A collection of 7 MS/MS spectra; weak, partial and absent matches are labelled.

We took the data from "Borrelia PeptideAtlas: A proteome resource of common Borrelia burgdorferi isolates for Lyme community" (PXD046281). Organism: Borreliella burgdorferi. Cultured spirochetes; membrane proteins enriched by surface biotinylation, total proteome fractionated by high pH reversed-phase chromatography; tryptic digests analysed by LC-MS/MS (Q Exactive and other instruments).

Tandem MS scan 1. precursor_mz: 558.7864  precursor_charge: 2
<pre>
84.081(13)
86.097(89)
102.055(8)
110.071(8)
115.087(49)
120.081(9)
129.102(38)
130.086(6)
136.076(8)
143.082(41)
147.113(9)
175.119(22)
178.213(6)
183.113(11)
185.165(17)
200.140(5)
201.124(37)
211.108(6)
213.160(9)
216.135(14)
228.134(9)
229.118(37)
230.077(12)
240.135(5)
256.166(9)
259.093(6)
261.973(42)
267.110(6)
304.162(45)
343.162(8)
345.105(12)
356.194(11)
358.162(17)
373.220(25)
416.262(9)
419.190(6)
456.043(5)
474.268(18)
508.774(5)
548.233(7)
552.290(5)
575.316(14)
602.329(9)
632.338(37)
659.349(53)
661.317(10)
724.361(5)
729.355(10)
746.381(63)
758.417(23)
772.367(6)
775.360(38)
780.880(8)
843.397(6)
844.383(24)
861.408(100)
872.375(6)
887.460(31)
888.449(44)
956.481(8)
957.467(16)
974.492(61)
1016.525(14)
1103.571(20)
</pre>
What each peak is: imm(L/I) (86.097); y1 (175.119); int(LDN) (343.162); y3-NH3 (356.194); y3 (373.220); y4 (474.268); y5 (575.316); y6 (632.338); y7-NH3 (729.355); y7 (746.381); y8-H2O (843.397); y8-NH3 (844.383); y8 (861.408); y9-H2O (956.481); y9-NH3 (957.467); y9 (974.492)
Hits:
1) [Acetyl]-VLDNGTTPTR selected as M+1 (fairly high)
Measured neutral mass: 1115.558 Da (M+1 peak)

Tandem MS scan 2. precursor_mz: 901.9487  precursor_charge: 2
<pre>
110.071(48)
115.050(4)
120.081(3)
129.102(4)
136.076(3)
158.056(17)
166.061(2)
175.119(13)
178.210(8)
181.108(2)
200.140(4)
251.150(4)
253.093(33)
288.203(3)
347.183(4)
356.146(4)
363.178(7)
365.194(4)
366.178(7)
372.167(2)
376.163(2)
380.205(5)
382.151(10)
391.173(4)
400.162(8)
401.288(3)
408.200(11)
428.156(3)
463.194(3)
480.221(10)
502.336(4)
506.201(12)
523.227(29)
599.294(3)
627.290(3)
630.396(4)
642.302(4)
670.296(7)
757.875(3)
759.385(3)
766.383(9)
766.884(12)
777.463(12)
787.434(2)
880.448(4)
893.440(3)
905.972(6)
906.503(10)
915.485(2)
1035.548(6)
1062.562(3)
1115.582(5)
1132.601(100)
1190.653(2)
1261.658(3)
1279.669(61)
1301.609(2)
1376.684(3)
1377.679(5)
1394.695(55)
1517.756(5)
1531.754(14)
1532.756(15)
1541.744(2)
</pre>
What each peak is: nothing assigned
Hits: unknown
Measured neutral mass: 1801.883 Da

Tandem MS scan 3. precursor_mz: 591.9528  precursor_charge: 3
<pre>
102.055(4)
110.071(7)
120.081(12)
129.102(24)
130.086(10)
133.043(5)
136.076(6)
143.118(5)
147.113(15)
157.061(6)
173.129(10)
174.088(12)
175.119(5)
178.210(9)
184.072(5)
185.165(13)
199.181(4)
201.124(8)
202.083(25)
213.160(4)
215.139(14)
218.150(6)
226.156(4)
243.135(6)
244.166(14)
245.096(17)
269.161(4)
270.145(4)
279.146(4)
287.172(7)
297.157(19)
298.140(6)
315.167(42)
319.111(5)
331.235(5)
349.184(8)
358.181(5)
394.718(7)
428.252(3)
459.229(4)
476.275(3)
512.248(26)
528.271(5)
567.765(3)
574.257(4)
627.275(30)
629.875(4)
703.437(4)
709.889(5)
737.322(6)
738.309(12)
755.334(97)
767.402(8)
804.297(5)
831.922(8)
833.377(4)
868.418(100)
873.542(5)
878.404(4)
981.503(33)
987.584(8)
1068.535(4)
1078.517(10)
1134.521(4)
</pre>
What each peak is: imm(E) (102.055); imm(Y) (136.076); int(SL-CO) (173.129); int(NS-CO) (174.088); y1 (175.119); int(NS-H2O) (184.072); int(SL) (201.124); int(NS) (202.083); int(NSL-H2O) (297.157); int(NSL) (315.167); y3 (349.184); int(NSLL) (428.252); y4 (512.248); b4-NH3 (574.257); y5 (627.275); y6-H2O (737.322); y6-NH3 (738.309); y6 (755.334); y7 (868.418); y8 (981.503); y9 (1068.535)
Hits:
1) [Acetyl]-QEKYNSLLQDYSSR selected as M+1 (fairly high)
Measured neutral mass: 1772.837 Da (M+1 peak)

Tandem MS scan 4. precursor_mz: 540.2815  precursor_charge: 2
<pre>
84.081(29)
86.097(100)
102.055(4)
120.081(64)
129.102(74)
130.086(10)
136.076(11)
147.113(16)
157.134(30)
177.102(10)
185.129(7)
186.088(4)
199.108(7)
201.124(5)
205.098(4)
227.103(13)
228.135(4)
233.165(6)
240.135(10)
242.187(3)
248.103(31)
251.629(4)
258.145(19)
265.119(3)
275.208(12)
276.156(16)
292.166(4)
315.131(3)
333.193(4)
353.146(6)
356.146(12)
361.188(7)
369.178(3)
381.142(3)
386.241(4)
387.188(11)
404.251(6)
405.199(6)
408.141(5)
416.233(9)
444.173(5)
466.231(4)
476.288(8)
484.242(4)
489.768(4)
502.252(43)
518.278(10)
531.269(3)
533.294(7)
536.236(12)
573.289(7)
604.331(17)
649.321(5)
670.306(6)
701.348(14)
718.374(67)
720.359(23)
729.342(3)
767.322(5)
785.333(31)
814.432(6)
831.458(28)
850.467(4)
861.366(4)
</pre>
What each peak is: imm(K-NH3) (84.081); imm(L/I) (86.097); imm(E) (102.055); imm(F) (120.081); y1-H2O (129.102); y1-NH3 (130.086); y1 (147.113); int(NA) (186.088); int(IN) (228.135); y4-H2O^2+ (258.145); y2 (275.208); int(NAE) (315.131); int(EEK-H2O) (369.178); y3-H2O (386.241); int(EEK) (387.188); y3 (404.251); y7^2+ (416.233); int(NAEE) (444.173); b8^2+ (466.231); y8^2+ (489.768); y4 (533.294); y5 (604.331); y6-NH3 (701.348); y6 (718.374); y7-NH3 (814.432); y7 (831.458)
Hits:
1) [Acetyl]-GFINAEEKK selected as M+2 (fairly high)
Measured neutral mass: 1078.548 Da (M+2 peak)

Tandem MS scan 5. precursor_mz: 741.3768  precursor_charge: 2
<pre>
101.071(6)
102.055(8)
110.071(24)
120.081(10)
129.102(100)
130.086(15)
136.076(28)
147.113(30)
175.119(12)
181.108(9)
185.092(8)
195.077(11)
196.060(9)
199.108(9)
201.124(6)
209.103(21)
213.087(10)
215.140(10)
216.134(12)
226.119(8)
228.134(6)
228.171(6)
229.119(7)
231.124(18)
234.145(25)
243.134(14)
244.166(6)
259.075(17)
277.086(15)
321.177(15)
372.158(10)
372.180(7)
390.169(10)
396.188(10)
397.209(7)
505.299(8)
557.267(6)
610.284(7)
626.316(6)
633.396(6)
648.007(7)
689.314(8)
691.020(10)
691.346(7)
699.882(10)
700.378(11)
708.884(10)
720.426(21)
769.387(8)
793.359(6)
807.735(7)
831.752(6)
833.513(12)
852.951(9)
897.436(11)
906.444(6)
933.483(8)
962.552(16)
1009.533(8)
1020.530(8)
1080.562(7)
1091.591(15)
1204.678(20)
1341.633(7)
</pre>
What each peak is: a1 (102.055); y1-H2O (129.102); y1-NH3 (130.086); y1 (147.113); b2-CH4SO (213.087); y2-H2O (216.134); y2 (234.145); b2-H2O (259.075); b2 (277.086); y3 (321.177); b3-H2O (372.158); int(LEE) (372.180); b3 (390.169); y5 (505.299); y6 (633.396); p-CH4SO^2+ (708.884); y7 (720.426); y8 (833.513); y9 (962.552); y10 (1091.591); y11 (1204.678)
Hits:
1) EM[Oxidation]LEEISKAISSK selected as M+1 (fairly high)
Measured neutral mass: 1480.739 Da (M+1 peak)

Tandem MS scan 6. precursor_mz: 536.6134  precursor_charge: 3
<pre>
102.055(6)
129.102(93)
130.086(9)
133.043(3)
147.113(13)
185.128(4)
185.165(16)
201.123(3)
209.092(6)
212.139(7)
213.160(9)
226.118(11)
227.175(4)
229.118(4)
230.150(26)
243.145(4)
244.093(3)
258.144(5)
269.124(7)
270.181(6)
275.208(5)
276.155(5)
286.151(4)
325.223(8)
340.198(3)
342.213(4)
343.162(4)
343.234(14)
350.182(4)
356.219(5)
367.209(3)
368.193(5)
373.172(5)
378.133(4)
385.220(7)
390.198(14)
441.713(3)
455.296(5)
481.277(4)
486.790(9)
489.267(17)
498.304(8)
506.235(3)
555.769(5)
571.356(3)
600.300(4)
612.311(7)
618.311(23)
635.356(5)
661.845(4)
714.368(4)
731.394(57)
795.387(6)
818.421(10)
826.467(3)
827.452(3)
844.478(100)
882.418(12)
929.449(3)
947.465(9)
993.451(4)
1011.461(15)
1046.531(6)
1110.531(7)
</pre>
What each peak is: imm(E) (102.055); y1-H2O (129.102); y1-NH3 (130.086); imm(C(cam)) (133.043); y1 (147.113); a2 (258.144); y2 (275.208); y7^2+ (441.713); y8^2+ (506.235); y9^2+ (555.769); y5-CH4SO (571.356); y10^2+ (612.311); y5 (635.356); y11^2+ (661.845); y6-CH4SO (731.394); y6 (795.387); y7-CH4SO (818.421); y7 (882.418); y8-CH4SO (947.465); y8-H2O (993.451); y8 (1011.461); y9-CH4SO (1046.531); y9 (1110.531)
Hits:
1) [Acetyl]-N[Deamidated]KVIVESC[Carbamidomethyl]NM[Oxidation]VKK (fairly high)
Measured neutral mass: 1606.818 Da

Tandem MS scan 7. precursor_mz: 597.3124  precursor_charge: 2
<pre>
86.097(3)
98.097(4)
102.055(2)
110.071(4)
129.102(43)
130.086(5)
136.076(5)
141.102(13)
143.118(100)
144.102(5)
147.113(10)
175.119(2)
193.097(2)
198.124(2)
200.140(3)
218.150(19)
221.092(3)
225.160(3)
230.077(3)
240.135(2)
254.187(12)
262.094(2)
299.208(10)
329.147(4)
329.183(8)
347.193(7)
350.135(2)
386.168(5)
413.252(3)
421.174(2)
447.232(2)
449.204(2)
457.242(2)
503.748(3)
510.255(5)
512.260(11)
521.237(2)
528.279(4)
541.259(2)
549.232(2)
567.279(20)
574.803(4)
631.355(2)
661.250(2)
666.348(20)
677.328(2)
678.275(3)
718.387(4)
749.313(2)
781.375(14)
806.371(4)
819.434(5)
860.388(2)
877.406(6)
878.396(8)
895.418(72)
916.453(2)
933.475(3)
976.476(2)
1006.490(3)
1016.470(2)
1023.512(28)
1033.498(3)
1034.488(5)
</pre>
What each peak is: nothing assigned
Hits: no reliable match
Measured neutral mass: 1192.610 Da